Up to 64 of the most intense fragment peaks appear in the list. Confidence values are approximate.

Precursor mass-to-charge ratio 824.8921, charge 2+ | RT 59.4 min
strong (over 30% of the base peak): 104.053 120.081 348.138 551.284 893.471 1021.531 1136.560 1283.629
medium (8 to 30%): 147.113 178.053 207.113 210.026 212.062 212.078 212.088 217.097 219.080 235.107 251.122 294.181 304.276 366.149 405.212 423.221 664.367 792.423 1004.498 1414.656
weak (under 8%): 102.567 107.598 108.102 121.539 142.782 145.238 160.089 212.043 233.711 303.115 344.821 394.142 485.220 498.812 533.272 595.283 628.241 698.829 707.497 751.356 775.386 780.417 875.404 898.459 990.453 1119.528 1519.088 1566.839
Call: FSMFDQTQIQEFK
Reliability: almost certain, 99%
Chemical formula: C75H109N17O23S | Calculated mass: 1647.7603 Da | Mass error: +5.7 ppm | Intensity explained: 75% | Species: Homo sapiens
What each peak is: 104.053 (M immonium), 120.081 (F immonium), 147.113 (y1), 207.113 (a2), 217.097 (b2-H2O), 219.080 (internal SM), 235.107 (b2), 294.181 (y2), 348.138 (b3-H2O), 366.149 (b3), 394.142 (internal MFD), 405.212 (y3-H2O), 423.221 (y3), 533.272 (y4-H2O), 551.284 (y4), 628.241 (b5), 664.367 (y5), 698.829 (y11-H2O++), 751.356 (y12++), 792.423 (y6), 893.471 (y7), 1004.498 (y8-NH3), 1021.531 (y8), 1119.528 (y9-NH3), 1136.560 (y9), 1283.629 (y10), 1414.656 (y11)

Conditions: The sample originates from Homo sapiens. Conditions of this sample: strain: U2OS; material: cells; method: Q Exactive HF; fraction: F3. Which fragmentation method? HCD.